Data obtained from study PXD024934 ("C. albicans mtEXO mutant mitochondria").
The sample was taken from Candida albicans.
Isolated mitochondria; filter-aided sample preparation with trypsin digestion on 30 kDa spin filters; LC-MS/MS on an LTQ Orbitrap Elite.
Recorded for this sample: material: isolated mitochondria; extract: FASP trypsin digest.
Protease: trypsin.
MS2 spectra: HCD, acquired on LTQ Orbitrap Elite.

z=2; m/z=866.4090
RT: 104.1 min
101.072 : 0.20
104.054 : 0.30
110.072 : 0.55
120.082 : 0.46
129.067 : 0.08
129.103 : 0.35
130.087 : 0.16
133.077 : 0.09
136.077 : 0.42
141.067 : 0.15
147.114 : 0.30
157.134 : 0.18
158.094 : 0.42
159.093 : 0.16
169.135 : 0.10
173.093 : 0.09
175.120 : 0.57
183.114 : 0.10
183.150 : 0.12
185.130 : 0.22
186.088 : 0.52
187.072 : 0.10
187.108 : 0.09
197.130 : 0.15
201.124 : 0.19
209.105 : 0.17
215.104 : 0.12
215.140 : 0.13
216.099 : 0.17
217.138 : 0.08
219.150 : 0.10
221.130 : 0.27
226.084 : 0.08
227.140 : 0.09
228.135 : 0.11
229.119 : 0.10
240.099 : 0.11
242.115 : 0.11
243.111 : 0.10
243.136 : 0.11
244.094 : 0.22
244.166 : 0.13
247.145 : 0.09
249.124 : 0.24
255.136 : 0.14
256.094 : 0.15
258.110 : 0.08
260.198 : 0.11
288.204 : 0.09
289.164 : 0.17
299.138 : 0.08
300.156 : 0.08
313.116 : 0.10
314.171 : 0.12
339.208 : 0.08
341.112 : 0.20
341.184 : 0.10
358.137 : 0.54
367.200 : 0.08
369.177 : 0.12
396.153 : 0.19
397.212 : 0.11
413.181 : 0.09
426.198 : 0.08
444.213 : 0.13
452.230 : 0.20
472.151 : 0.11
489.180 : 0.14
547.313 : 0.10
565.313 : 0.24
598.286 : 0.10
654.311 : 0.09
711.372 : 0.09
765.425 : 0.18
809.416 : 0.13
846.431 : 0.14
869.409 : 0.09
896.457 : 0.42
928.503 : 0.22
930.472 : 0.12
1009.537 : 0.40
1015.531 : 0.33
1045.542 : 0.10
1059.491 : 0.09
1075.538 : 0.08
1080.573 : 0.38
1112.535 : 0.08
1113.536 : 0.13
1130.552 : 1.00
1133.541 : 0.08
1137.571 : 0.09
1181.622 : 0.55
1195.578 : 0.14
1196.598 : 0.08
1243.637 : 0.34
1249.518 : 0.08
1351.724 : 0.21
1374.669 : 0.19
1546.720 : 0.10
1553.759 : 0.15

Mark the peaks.
175.120 is y_1, 289.164 is y_2, 452.230 is y_3, 565.313 is y_4, 765.425 is y_6, 928.503 is y_7, 1015.531 is y_8, 1130.552 is y_9, 1243.637 is y_10, 1374.669 is y_11, 1546.720 is y_13, 186.088 is b_2, 243.111 is b_3, 358.137 is b_4, 489.180 is b_5, 1112.535 is y_9-H2O, 1113.536 is y_9-NH3, 226.084 is b_3-NH3, 341.112 is b_4-NH3, 472.151 is b_5-NH3, 158.094 is a_2, 244.094 is int. AGD, 104.054 is immonium M, 136.077 is immonium Y

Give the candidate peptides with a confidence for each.
NAGDMIN[Deamidated]SYSILYNR (99%)

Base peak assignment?
m/z 1130.552 corresponds to y_9, i.e. the last 9 residues (NSYSILYNR), charge 1+.

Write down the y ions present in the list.
y1, y2, y3, y4, y6, y7, y8, y9, y10, y11 and y13.

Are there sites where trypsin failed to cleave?
There are none.